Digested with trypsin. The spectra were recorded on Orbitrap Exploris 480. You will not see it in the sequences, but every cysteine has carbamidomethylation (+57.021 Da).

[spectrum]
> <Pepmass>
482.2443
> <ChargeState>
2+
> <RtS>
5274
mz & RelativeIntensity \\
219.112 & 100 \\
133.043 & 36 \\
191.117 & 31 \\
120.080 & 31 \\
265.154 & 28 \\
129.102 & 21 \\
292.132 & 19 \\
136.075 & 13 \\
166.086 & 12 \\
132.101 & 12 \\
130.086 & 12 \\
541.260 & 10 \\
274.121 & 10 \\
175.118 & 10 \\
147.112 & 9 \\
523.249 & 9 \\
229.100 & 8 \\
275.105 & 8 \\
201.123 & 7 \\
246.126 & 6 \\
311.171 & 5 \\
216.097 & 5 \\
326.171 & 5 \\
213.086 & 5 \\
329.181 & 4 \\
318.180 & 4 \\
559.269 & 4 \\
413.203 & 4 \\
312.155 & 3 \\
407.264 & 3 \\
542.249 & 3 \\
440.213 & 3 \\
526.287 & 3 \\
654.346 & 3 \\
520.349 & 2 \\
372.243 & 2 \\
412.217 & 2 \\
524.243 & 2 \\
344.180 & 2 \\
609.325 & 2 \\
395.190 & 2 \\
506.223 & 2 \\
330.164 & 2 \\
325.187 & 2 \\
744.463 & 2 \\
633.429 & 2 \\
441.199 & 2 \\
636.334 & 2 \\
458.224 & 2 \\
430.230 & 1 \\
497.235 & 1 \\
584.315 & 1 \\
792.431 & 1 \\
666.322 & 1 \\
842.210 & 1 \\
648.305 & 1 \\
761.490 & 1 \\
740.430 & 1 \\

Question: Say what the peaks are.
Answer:
y1: 132.101
imm. C(cam): 133.043
b2: 216.097
y2-H2O: 274.121
y2: 292.132
b3-H2O: 311.171
b3-NH3: 312.155
b3: 329.181
a4: 430.230
b4-H2O: 440.213
b4-NH3: 441.199
b4: 458.224
b5-H2O: 541.260
b5-NH3: 542.249
b5: 559.269
b6-H2O: 654.346

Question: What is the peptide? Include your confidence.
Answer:
1. QSLETICL [0.99]

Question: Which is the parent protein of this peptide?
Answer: Serine/threonine-protein phosphatase PP1-alpha catalytic subunit (PPP1CA, P62136, Homo sapiens), residues 99 to 106 (not unique: other genes encoding it, 4).

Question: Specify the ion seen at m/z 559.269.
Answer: m/z: 559.269 | Ion: b5 | Description: the first 5 residues (QSLET), charge 1+